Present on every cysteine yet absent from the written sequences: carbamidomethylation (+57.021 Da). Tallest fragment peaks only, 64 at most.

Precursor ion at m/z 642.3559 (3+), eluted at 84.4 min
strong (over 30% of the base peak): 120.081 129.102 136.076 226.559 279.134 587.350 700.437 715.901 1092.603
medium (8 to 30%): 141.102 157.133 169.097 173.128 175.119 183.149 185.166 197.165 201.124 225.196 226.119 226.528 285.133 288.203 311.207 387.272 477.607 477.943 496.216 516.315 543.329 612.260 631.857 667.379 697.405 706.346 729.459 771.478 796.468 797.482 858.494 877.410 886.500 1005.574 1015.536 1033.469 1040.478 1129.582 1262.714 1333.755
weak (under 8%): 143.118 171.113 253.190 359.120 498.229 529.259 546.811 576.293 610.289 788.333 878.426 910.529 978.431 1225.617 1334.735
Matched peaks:
mz,ion
175.119,y1
288.203,y2
387.272,y3
516.315,y4
587.350,y5
700.437,y6
771.478,y7
886.500,y8
1015.536,y9
1129.582,y10
543.329,b5
697.405,b7
796.468,b8
910.529,b9
1225.617,b12
359.120,internal-NED
612.260,internal-PGVNED
Plausible peptides:
1) KIIGMPGVNEDALAEVLR: high, 99%
Modified residues: none
Molecular formula: C84H145N23O26S
Share of listed intensity explained: 26%
Backbone bonds with an ion: 12 of 17
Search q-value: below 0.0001
Measured neutral mass: 1924.046 Da
Residues whose order the peaks leave open: K1-M5, P6-G7

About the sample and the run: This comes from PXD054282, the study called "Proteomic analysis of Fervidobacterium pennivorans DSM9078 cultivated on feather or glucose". Sample source (organism): Fervidobacterium pennivorans DSM 9078. The sample: strain: DSM 9078; genome: CP003260. Proteins were digested with trypsin. The mass spectrometer was Orbitrap Exploris 480.